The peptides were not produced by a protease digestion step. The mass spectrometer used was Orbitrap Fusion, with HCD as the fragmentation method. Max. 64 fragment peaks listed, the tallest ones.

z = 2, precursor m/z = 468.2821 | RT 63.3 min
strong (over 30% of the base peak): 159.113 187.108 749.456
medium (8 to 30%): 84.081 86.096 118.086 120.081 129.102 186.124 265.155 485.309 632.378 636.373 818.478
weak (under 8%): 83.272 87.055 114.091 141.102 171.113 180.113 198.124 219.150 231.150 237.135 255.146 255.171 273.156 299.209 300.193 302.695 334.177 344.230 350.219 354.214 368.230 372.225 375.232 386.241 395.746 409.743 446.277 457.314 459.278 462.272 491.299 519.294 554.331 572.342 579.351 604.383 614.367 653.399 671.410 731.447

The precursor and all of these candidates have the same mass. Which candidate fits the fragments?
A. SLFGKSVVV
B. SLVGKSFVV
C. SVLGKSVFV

C

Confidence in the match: secure, 99%
Ion assignments:
84.081,immonium K-NH3
86.096,immonium L/I
118.086,y1
120.081,immonium F
159.113,a2
171.113,internal LG
186.124,internal GK
187.108,b2
255.146,internal GKS-H2O
265.155,y2
273.156,internal GKS
299.209,internal LGK
300.193,b3
334.177,internal SVF
372.225,internal GKSV
375.232,y7++
386.241,internal LGKS
409.743,b8++
457.314,a5
459.278,precursor-H2O++
462.272,internal KSVF
485.309,b5
554.331,b6-H2O
572.342,b6
579.351,y5
636.373,y6
653.399,b7-H2O
671.410,b7
731.447,y7-H2O
749.456,y7
818.478,b8